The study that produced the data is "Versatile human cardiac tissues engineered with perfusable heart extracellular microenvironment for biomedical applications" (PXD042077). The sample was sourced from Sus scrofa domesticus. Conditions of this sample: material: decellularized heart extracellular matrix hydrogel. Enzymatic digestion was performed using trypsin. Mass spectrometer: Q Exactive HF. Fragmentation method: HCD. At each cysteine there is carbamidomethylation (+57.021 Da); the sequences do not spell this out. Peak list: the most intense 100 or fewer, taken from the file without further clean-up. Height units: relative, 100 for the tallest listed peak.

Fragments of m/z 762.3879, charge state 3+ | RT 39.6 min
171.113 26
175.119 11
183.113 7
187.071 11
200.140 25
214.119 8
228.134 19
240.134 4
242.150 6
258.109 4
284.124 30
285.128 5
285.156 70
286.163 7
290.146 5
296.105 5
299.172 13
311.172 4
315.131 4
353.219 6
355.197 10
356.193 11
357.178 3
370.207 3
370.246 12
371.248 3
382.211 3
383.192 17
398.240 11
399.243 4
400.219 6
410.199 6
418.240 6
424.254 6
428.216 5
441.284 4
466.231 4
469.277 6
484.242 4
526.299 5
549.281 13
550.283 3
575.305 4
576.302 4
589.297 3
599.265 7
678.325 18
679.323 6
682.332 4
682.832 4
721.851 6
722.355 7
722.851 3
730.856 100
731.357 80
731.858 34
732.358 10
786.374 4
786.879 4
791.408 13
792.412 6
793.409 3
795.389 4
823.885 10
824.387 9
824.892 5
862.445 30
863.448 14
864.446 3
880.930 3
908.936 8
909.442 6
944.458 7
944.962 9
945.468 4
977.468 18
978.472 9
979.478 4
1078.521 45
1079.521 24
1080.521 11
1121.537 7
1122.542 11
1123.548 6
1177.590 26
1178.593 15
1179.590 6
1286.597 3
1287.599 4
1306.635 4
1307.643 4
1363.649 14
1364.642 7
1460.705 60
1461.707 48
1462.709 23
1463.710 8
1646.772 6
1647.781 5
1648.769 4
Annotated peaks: 175.119 = y1 +R, 290.146 = y2 +D, 418.240 = y3 +K, 549.281 = y4 +M, 678.325 = y5 +E, 791.408 = y6 +I, 862.445 = y7 +A, 977.468 = y8 +D, 1078.521 = y9 +T, 1177.590 = y10 +V, 589.297 = y10 2+, 1306.635 = y11 +E, 1363.649 = y12 +G, 682.332 = y12 2+, 1460.705 = y13 +P, 730.856 = y13 2+, 1646.772 = y15 +GE, 823.885 = y15 2+, 908.936 = y17 2+ +GI, 944.458 = y18 2+ +A, 171.113 = b2 +AV, 285.156 = b3 +N, 398.240 = b4 +I, 469.277 = b5 +A, 526.299 = b6 +G, 721.851 = y13-H2O 2+, 786.374 = y14-H2O 2+, 370.246 = a4, 441.284 = a5, 187.071 = int. GE, 200.140 = int. NI-CO, 214.119 = int. VN, 228.134 = int. NI, 242.150 = int. IAG, 284.124 = int. GEP, 299.172 = int. NIA, 356.193 = int. NIAG, 357.178 = int. GIGE, 383.192 = int. PGEV, 484.242 = int. PGEVT, 599.265 = int. PGEVTD, 285.128 = int. GEP 13C, 371.248 = a4 13C, 399.243 = b4 13C, 550.283 = y4 13C, 679.323 = y5 13C, 682.832 = y12 2+ 13C, 722.355 = y13-H2O 2+ 13C, 722.851 = y13-H2O 2+ 13C2, 731.357 = y13 2+ 13C, 731.858 = y13 2+ 13C2, 732.358 = y13 2+ 13C3, 786.879 = y14-H2O 2+ 13C, 792.412 = y6 13C, 793.409 = y6 13C2, 824.387 = y15 2+ 13C, 824.892 = y15 2+ 13C2, 863.448 = y7 13C, 864.446 = y7 13C2, 909.442 = y17 2+ 13C, 944.962 = y18 2+ 13C, 945.468 = y18 2+ 13C2, 978.472 = y8 13C, 979.478 = y8 13C2, 1079.521 = y9 13C, 1080.521 = y9 13C2, 1178.593 = y10 13C, 1179.590 = y10 13C2, 1307.643 = y11 13C, 1364.642 = y12 13C, 1461.707 = y13 13C, 1462.709 = y13 13C2, 1463.710 = y13 13C3, 1647.781 = y15 13C
Suggested sequence: AVNIAGIGEPGEVTDAIEMKDR (prob. 0.99)
Molecular formula: C96H161N27O35S; Calculated monoisotopic mass: 2284.1369 Da